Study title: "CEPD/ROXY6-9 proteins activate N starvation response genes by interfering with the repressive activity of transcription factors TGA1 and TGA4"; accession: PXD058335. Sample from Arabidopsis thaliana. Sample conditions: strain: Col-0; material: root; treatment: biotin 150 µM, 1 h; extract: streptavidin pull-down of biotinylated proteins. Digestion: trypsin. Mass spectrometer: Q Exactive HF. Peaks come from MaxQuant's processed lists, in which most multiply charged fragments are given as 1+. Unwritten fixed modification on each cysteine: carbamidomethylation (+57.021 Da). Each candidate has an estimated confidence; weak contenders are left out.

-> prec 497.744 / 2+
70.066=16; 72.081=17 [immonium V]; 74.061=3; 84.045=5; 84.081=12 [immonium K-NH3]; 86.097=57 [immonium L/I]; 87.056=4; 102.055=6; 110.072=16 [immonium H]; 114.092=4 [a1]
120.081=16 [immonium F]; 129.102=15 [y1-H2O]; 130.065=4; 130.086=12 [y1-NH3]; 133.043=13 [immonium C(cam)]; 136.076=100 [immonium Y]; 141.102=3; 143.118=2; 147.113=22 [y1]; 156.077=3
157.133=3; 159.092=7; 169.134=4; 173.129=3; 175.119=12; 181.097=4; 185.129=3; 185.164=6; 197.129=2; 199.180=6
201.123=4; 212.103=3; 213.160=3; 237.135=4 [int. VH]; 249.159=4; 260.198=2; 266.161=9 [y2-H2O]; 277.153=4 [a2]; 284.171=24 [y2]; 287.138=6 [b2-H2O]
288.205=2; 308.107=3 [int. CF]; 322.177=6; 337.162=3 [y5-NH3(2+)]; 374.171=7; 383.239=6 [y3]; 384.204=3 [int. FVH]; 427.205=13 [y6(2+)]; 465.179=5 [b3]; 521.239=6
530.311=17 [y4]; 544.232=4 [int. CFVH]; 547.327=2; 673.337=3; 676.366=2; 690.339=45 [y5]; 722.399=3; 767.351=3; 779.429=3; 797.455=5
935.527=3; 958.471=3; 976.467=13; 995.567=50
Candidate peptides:
1. (+27.99)-LYCFVHK	fairly confident, 90%
Molecular formula: C47H67N11O11S
Calculated mass: 993.4742 Da
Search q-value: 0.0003